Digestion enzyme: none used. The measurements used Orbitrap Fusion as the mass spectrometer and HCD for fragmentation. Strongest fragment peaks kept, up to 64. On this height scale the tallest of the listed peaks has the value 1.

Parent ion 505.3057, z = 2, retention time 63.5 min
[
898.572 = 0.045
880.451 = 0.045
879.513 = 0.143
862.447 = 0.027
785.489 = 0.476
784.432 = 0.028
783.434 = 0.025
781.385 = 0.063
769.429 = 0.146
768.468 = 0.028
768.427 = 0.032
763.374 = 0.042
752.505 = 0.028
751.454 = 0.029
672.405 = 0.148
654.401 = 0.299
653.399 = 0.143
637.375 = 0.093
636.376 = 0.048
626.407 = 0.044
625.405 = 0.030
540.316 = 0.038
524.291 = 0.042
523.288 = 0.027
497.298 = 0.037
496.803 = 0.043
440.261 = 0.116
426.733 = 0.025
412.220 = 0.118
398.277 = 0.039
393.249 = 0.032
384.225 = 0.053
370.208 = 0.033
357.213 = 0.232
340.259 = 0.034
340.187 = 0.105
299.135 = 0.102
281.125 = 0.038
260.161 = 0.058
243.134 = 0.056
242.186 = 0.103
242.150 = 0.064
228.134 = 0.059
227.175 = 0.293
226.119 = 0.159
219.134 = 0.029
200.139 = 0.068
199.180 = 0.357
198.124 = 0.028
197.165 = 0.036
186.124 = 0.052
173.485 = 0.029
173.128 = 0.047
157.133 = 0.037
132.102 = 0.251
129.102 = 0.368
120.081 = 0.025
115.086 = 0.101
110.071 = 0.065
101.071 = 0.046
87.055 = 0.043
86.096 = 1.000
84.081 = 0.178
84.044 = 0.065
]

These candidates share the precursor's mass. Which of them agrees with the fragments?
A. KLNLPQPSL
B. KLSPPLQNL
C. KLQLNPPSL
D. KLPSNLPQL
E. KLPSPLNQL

D fits best. Matched b and y ions stand at 4 for A, 3 for B, 4 for C, 7 for D and 4 for E.

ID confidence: confident
Ions assigned: {"132.102": "y1", "260.161": "y2", "357.213": "y3", "768.427": "y7", "242.186": "b2", "540.316": "b5", "653.399": "b6", "242.150": "y2-H2O", "243.134": "y2-NH3", "340.187": "y3-NH3", "523.288": "b5-NH3", "636.376": "b6-NH3", "625.405": "a6", "281.125": "PSN-H2O internal", "299.135": "PSN internal", "412.220": "LPSN internal", "84.044": "Q-NH3 immonium", "84.081": "K-NH3 immonium", "86.096": "L/I immonium", "87.055": "N immonium", "101.071": "Q immonium"}